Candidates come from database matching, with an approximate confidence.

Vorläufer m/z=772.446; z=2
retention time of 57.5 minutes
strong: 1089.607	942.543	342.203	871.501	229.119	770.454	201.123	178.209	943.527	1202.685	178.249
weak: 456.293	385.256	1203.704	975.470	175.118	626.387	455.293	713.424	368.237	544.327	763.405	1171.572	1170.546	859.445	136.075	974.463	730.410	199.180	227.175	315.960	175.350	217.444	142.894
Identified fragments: y1 (175.118); internal IL-CO (199.180); a2 (201.123); internal IL (227.175); b2 (229.119); b3 (342.203); y3 (385.256); b4 (455.293); y4 (456.293); y7 (713.424); y8 (770.454); y9 (871.501); y10 (942.543); y11 (1089.607); y12 (1202.685)
Shortlist:
#1 DILLFATGSGIAPIR (almost certain)
Formula: C71H118N18O20
Monoisotopic mass: 1542.8770 Da
Intensity explained: 70%
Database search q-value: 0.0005
From protein: Uncharacterized protein (I4F81_007068, A0ACC3C3Y6)
Position in protein: 335-349
Measured neutral mass: 1542.877 Da

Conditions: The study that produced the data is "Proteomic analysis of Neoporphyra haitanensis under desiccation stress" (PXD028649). Sampled organism(s): Pyropia haitanensis. Freeze-dried thalli lysed in SDT buffer, acetone-precipitated, trypsin-digested, desalted; peptides fractionated and analysed by nano-LC (Easy-nLC 1200, PepMap C18) MS/MS on an Orbitrap Fusion Lumos; label-free quantification. Experimental condition: material: thalli; treatment: desiccation to 5% relative water content. The proteins were cleaved with trypsin. Measured on Orbitrap Fusion Lumos (HCD).